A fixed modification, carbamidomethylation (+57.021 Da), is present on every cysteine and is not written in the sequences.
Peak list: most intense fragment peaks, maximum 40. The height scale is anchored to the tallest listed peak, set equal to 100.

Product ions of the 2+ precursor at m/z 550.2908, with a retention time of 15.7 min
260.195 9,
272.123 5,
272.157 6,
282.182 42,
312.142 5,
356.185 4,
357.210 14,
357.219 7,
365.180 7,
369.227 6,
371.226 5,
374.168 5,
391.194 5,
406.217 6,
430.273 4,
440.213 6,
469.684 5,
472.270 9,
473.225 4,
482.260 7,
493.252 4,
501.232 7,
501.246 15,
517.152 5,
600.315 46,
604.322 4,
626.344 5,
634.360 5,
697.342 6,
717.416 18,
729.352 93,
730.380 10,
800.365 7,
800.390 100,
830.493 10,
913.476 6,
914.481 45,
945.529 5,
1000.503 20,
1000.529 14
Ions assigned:
272.157 → int. SLA
282.182 → b3-H2O
365.180 → y5^2
371.226 → b4
482.260 → b5-H2O
501.246 → y3
600.315 → y4
729.352 → y5
800.390 → y6
913.476 → y7
1000.503 → y8
Leading candidate: VSLAEVYYR
Match confidence: 0.99
Formula: C51H78N12O15; Calculated monoisotopic mass: 1098.5710 Da; Mass error: -3.6 ppm; Cleavages seen: 6 of 8; Protein: Transcription factor tau 131 kDa subunit (TFC4, P33339); Position in protein: 540-548; Measured neutral mass: 1098.567 Da; Order not fixed by the main ion series: Y7-R9

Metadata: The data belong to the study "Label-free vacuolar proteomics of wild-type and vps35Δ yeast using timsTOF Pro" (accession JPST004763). The sample material stems from Saccharomyces cerevisiae. Sample conditions: strain: BY4741; material: isolated vacuoles; genotype: vps35 deletion; time: stationary phase. The digestion used trypsin. The mass spectrometer was timsTOF Pro.